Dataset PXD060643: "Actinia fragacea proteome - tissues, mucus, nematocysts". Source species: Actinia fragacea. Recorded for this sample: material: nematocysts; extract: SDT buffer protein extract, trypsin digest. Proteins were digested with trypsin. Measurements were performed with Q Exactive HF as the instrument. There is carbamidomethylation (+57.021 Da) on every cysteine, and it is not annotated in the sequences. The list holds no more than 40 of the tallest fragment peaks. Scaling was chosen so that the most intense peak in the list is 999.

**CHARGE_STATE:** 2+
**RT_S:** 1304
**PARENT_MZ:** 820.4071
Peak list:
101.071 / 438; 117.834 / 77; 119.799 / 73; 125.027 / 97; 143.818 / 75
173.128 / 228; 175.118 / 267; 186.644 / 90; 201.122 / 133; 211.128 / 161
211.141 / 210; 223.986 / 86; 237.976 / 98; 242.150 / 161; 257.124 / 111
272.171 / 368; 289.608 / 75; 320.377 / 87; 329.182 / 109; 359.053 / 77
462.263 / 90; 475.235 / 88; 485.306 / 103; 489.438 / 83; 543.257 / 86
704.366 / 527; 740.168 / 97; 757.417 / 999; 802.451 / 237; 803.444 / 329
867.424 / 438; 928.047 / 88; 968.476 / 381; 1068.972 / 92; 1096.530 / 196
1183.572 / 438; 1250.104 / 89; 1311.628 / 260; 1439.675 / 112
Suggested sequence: SLQQSQTYGGQSTVR
How sure: high
Next best: none in contention
Calculated mass: 1638.7962 Da; Share of listed intensity explained: 50%; Order taken from the database: S1-L2, G9-Q11, S12-V14
Identified fragments:
mz,ion
101.071,Imm-Q
173.128,a2
175.118,y1
201.122,b2
242.150,internal-LQ
257.124,internal-QQ
329.182,b3
462.263,y4
704.366,y7
867.424,y8
968.476,y9
1096.530,y10
1183.572,y11
1311.628,y12
1439.675,y13